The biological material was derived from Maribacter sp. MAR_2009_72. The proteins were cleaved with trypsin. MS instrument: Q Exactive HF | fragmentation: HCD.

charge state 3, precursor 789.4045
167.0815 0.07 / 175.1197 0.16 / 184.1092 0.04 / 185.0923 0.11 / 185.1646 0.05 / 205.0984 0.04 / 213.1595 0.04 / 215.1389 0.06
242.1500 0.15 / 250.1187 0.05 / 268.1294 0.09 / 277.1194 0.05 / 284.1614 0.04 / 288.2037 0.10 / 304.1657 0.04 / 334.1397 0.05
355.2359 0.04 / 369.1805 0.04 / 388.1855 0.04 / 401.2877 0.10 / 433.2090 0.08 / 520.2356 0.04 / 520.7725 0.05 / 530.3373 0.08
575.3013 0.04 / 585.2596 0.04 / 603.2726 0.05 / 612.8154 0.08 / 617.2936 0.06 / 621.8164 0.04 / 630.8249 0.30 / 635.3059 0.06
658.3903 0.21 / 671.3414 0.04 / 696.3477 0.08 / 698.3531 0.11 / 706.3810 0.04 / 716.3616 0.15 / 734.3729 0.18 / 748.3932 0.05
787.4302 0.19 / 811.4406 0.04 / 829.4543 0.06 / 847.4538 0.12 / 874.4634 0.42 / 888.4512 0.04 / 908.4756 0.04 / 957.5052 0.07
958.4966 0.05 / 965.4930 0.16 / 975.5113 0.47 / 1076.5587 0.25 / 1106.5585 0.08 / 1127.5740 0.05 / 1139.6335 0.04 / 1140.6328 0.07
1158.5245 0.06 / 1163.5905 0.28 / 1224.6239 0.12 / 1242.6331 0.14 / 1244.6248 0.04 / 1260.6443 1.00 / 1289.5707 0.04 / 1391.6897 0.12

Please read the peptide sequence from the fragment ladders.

Precursor neutral mass is 2365.192 Da (m/z 789.4045, charge state 3+).

With water plus a proton (19.018) as the starting point, the y ladder from the C-terminus reads:
y1 175.1197: +156.1019 = R
y2 288.2037: +113.0840 = L/I
y3 401.2877: +113.0840 = L/I
y5 658.3903: +257.1026 = a gap that may be A + W, or E + Q (this step gives no order)
y6 787.4302: +129.0399 = E
y7 874.4634: +87.0332 = S
y9 1076.5587: +202.0953 = a gap that may be A + M, or C + V, or T + T (this step gives no order)
y10 1163.5905: +87.0318 = S
y11 1260.6443: +97.0538 = P
Difference between MH+ and the last y ion: 1105.55 = a stretch of undetermined residues

Starting from a proton (1.007), the b series reads from the N-terminus:
b ion 304.1657: +303.1584 = a gap that may be F + R (this step gives no order)
b ion 433.2090: +129.0433 = E
b ion 520.2356: +87.0266 = S
b ion 734.3729: +214.1373 = a gap that may be L/I + T (this step gives no order)
b ion 847.4538: +113.0809 = L/I
b ion 975.5113: +128.0575 = Q
b ion 1106.5585: +131.0472 = M
b ion 1391.6897: +285.1312 = a gap that may be E + R, or V + W (this step gives no order)

Given the precursor mass, the b ion at 1391.6897 and the y ion at 1076.5587 break bonds that are 101.04 apart: T
Given the precursor mass, the b ion at 1391.6897 and the y ion at 874.4634 break bonds that are 101.05 apart: T

Putting the steps together: <gap 303.1584>ES<gap 214.1373>LQMPSTTSE<gap 257.1026>LLR. This is not a full sequence. L is written for L/I.

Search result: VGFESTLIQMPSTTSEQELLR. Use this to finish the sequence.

VGF accounts for the 303.1584 gap (calc. 303.158).
TL accounts for the 214.1373 gap (calc. 214.132).
QE accounts for the 257.1026 gap (calc. 257.101).
Total: 2365.184 Da calculated, 2365.192 Da from the precursor.

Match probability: 99%
Assignments: y1 at 175.1197; y2 at 288.2037; y3 at 401.2877; y5 at 658.3903; y6 at 787.4302; y7 at 874.4634; y9 at 1076.5587; y10 at 1163.5905; y11 at 1260.6443; y11(2+) at 630.8249; y12(2+) at 696.3477; b3 at 304.1657; b4 at 433.2090; b5 at 520.2356; b7 at 734.3729; b8 at 847.4538; b9 at 975.5113; b10 at 1106.5585; b13 at 1391.6897; y11-H2O at 1242.6331; y11-H2O(2+) at 621.8164; b6-H2O at 603.2726; b7-H2O at 716.3616; b8-H2O at 829.4543; b9-H2O at 957.5052; b9-NH3 at 958.4966; a7 at 706.3810; int(PS-H2O) at 167.0815; int(PS) at 185.0923; int(GF) at 205.0984; int(TL) at 215.1389; int(IQ) at 242.1500; int(FE) at 277.1194; int(GFE) at 334.1397; int(LIQ) at 355.2359